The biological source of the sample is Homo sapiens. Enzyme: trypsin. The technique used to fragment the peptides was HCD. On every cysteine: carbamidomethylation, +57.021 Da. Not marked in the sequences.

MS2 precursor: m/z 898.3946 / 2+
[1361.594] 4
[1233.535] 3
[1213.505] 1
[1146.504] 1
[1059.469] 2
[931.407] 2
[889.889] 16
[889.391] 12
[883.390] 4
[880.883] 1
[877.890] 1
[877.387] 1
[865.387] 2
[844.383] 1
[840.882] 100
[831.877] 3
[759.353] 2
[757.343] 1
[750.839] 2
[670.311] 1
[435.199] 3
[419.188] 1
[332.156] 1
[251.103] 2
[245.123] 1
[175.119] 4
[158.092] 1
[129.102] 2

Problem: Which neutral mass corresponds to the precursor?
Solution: Take the m/z, subtract 1.00728, multiply what remains by 2, and you get 1794.775 Da.

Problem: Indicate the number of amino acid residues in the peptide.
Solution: It has 17 residues.

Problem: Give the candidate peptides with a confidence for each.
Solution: DYRQSSGASSSSFSSSR
Confidence: 0.99

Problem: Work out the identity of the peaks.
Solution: y1-NH3 158.092 | y1 175.119 | y2-NH3 245.123 | a2 251.103 | y3-NH3 332.156 | y4-NH3 419.188 | b3 435.199 | y6 670.311 | y15-NH3^2 750.839 | y7 757.343 | y15^2 759.353 | y16-H2O^2 831.877 | y16^2 840.882 | y8 844.383 | b8 865.387 | parent-H2O^2 889.391 | parent-NH3^2 889.889 | y9 931.407 | y11 1059.469 | y12 1146.504 | b12 1213.505 | y13 1233.535 | y14 1361.594

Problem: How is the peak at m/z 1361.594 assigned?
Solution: At m/z 1361.594: y14, corresponding to the last 14 residues (QSSGASSSSFSSSR), charge 1+.

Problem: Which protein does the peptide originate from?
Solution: ATP-dependent RNA helicase DDX3X (DDX3X, O00571), residues 601 to 617.

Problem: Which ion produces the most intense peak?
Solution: The peak at m/z 840.882 belongs to y16^2, i.e. the last 16 residues (YRQSSGASSSSFSSSR), charge 2+.

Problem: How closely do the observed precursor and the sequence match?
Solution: The error is -1.2 ppm, given a calculated m/z of 898.3957.